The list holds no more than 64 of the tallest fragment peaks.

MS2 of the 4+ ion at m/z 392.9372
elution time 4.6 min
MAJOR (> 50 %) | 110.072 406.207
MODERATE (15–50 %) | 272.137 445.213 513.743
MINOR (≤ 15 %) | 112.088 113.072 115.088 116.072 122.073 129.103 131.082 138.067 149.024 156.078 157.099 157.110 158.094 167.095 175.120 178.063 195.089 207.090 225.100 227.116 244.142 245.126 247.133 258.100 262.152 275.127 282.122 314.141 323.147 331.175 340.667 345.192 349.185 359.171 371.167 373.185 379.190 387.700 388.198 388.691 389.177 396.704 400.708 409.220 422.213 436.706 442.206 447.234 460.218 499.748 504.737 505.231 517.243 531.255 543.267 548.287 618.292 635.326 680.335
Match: RSESASRN[+0.9840]HHGSSR
Estimated confidence: strong
Could also be: none close
PTMs: deamidation on N8; Chemical formula: C59H97N27O24; Monoisotopic mass: 1567.7200 Da; Precursor error: -0.2 ppm; Bond coverage: 12 of 13; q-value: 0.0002; Protein's organism: Homo sapiens; Precursor neutral mass: 1567.720 Da; Residues whose order the peaks leave open: R1-S2
Ion assignments:
mz,ion
175.120,y1
262.152,y2
349.185,y3
406.207,y4
543.267,y5
272.137,y5^2
340.667,y6^2
244.142,b2
373.185,b3
460.218,b4
531.255,b5
618.292,b6
387.700,b7^2
445.213,b8^2
513.743,b9^2
157.110,y1-H2O
158.094,y1-NH3
245.126,y2-NH3
331.175,y3-H2O
388.198,y4-H2O
389.177,y4-NH3
227.116,b2-NH3
442.206,b4-H2O
379.190,b7-NH3^2
504.737,b9-H2O^2
505.231,b9-NH3^2
345.192,a3
167.095,internal-HG-CO
195.089,internal-HG
247.133,internal-HH-CO
275.127,internal-HH
282.122,internal-HGS
359.171,internal-SRN[+0.9840]
110.072,imm. H
112.088,imm. R-NH3

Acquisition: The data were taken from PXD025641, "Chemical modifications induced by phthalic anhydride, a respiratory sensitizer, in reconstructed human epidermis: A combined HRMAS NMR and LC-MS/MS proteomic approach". The specimen is from Homo sapiens. Proteins precipitated with ammonium acetate in methanol, reduced with DTT, alkylated with iodoacetamide, trypsin digested; C18 nanoLC (160 min gradient), Orbitrap with HCD fragmentation, data-dependent MS/MS. Sample conditions: material: reconstructed human epidermis; treatment: phthalic anhydride (13C). Proteins were subjected to digestion with trypsin. The mass spectrometer used for acquisition was Q Exactive HF.